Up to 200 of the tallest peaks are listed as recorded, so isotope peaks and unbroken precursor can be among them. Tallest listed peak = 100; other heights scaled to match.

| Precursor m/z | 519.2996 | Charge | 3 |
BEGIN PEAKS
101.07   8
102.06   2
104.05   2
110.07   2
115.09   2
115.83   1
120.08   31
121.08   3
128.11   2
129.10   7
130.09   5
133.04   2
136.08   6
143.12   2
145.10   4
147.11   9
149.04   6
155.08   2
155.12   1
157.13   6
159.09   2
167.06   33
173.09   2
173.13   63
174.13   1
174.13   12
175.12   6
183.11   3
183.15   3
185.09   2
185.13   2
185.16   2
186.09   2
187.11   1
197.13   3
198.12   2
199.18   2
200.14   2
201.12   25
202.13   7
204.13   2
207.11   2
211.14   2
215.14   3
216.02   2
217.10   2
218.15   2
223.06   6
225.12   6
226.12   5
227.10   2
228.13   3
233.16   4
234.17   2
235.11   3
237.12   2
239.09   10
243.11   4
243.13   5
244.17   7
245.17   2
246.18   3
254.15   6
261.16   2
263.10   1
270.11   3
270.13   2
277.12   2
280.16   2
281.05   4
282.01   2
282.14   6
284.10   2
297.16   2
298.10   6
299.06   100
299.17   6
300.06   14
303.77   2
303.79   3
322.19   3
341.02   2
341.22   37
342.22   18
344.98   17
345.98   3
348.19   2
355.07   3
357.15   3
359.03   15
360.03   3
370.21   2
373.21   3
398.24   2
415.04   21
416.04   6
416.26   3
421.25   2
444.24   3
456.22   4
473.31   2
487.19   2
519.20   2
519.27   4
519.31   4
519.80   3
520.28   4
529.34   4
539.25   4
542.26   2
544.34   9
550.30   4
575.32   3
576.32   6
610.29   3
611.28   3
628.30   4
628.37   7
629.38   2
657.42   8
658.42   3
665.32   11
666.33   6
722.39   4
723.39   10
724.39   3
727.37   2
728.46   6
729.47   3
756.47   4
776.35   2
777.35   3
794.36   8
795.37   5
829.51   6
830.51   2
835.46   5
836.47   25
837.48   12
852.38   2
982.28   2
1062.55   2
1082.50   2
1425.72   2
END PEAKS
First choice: NQNVTAVTAIANIVK
Confidence: 90%
Mods: none
Elemental formula: C67H118N20O22
Calculated monoisotopic mass: 1554.8730 Da
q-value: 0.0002
Protein: T-complex protein 1 subunit alpha (LOC116288248, A0A6P8H3E5)
Position in protein: 25-39
Precursor neutral mass: 1554.877 Da
Order taken from the database: N1-Q2, T5-A6, N12-I13
Fragment annotation: imm(Q) 101.07, y1-H2O 129.10, y1-NH3 130.09, y1 147.11, b2 243.11, y2 246.18, b3 357.15, b4 456.22, y4 473.31, b5-H2O 539.25, y5 544.34, b6-H2O 610.29, b6-NH3 611.28, b6 628.30, y6 657.42, y6+i 658.42, b7 727.37, y7 728.46, y7+i 729.47, y8 829.51, y8+i 830.51

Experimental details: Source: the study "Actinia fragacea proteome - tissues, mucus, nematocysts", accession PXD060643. The biological source of the sample is Actinia fragacea. Conditions of this sample: material: nematocysts; extract: SDT buffer protein extract, trypsin digest. Digested with trypsin. Acquired on Q Exactive HF.